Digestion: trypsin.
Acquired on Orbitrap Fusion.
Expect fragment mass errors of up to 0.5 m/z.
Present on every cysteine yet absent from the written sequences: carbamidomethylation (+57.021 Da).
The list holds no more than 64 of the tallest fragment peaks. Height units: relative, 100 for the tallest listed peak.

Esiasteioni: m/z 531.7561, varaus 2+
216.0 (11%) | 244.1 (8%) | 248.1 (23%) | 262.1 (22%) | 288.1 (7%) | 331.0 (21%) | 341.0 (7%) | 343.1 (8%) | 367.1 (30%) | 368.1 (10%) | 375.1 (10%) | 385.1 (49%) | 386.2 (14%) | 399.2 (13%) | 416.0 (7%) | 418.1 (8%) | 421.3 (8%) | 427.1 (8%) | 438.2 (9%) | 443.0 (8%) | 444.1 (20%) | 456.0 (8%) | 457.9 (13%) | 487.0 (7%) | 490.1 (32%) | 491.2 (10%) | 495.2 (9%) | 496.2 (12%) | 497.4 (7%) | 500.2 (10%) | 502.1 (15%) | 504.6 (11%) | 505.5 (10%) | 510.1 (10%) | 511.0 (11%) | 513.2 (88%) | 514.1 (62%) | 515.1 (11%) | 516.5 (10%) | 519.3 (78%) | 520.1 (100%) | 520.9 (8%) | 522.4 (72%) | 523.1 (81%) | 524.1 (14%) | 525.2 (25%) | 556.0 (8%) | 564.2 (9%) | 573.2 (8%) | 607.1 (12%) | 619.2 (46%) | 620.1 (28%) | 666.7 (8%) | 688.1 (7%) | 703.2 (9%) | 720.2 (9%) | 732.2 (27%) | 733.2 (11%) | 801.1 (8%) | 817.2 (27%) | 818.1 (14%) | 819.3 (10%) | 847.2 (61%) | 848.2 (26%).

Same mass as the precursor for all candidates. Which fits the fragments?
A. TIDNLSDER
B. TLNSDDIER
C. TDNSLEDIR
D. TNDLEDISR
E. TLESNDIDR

D
A count of matched b and y ions gives 5 for A, 3 for B, 5 for C, 13 for D and 1 for E.

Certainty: 0.99
Matched peaks: 216.0 is b2, 244.1 is y2-H2O, 262.1 is y2, 331.0 is b3, 375.1 is y3, 427.1 is b4-NH3, 444.1 is b4, 490.1 is y4, 491.2 is y4 iso1, 522.4 is prec-H2O 2+, 556.0 is b5-NH3, 573.2 is b5, 619.2 is y5, 688.1 is b6, 732.2 is y6, 733.2 is y6 iso1, 847.2 is y7, 848.2 is y7 iso1